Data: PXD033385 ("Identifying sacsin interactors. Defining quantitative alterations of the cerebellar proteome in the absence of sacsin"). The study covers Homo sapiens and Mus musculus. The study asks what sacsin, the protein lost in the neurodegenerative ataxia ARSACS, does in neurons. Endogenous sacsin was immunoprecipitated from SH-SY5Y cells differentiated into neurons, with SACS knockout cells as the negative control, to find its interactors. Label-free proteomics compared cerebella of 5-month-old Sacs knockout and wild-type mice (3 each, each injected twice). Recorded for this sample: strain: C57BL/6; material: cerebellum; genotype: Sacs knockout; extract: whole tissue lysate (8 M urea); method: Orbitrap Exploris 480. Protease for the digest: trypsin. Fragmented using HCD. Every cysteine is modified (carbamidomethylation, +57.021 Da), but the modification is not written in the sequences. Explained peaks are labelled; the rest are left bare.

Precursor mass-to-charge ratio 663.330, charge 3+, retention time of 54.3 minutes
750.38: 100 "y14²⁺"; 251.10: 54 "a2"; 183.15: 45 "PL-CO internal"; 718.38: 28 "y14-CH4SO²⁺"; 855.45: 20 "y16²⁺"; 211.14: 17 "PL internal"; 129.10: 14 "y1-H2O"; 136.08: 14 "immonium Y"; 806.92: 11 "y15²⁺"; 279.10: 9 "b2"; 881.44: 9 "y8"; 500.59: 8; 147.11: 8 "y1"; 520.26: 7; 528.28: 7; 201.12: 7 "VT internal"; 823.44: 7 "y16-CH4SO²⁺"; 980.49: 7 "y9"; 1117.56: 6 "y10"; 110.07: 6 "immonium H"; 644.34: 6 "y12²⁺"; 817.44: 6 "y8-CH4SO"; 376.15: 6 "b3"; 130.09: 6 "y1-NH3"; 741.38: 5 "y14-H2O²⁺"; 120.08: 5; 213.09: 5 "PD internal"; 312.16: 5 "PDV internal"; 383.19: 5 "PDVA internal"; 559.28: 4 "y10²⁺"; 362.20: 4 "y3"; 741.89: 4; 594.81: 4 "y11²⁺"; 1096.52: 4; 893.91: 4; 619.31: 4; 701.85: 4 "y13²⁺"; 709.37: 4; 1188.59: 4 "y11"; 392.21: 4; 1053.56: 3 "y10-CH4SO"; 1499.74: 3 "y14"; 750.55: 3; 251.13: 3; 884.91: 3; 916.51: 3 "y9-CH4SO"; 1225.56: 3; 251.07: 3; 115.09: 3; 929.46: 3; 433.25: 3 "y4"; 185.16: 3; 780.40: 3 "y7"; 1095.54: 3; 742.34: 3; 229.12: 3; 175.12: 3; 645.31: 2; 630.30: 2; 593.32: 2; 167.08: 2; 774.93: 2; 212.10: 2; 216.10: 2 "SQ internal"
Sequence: DYPLPDVAHVTM(+15.99)LSASQK
Assignment confidence: high, 99%
Modifications: oxidation on M12
Formula: C87H138N22O29S
Calculated monoisotopic mass: 1986.9721 Da
Matched intensity: 81%
Precursor neutral mass: 1986.968 Da